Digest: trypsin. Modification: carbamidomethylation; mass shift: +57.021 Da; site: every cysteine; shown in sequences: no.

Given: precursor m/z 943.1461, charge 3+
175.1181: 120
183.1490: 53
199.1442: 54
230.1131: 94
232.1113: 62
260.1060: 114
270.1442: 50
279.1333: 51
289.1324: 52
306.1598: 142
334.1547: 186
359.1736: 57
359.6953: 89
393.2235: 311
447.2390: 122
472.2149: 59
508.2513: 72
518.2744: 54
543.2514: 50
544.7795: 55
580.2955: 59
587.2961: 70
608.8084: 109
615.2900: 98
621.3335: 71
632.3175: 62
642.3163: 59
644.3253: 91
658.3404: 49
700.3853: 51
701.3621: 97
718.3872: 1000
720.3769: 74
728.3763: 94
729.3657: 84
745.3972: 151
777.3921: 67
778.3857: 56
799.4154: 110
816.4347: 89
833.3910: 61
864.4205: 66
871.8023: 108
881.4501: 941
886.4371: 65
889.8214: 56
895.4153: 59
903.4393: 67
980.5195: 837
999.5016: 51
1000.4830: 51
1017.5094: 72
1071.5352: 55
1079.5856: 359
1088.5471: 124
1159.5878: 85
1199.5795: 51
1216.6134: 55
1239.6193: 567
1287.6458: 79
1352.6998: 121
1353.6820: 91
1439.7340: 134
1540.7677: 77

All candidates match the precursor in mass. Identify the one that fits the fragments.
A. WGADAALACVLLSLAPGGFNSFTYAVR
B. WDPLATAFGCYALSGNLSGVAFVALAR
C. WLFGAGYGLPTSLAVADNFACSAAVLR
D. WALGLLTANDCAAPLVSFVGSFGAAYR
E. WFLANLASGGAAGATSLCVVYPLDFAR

E. Count the b and y ions that match: 1 for A, 1 for B, 3 for C, 1 for D and 25 for E.

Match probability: 0.99
Identified fragments: y6 (718.3872), y7 (881.4501), y8 (980.5195), y10 (1239.6193), y9 (1079.5856), y3 (393.2235), b2 (334.1547), b6 (745.3972), a2 (306.1598), y12 (1439.7340), b11 (1088.5471), b3 (447.2390), y11 (1352.6998), y1 (175.1181), int. CV (260.1060), b7-NH3 (799.4154), b5-NH3 (615.2900), y6-NH3 (701.3621), b6-NH3 (728.3763), int. GAT (230.1131), y6(2+) (359.6953), b7 (816.4347), b12 (1159.5878), b14 (1287.6458), y13 (1540.7677), y12(2+) (720.3769), b10 (1017.5094), y4 (508.2513), y5 (621.3335), y7-NH3 (864.4205), b8-NH3 (886.4371), b5 (632.3175), int. CV-CO (232.1113), int. CVV (359.1736), b11-NH3 (1071.5352), b13 (1216.6134), int. VV (199.1442), b4 (518.2744), b13-NH3 (1199.5795), b10-NH3 (1000.4830), y6-H2O (700.3853), b10-H2O (999.5016)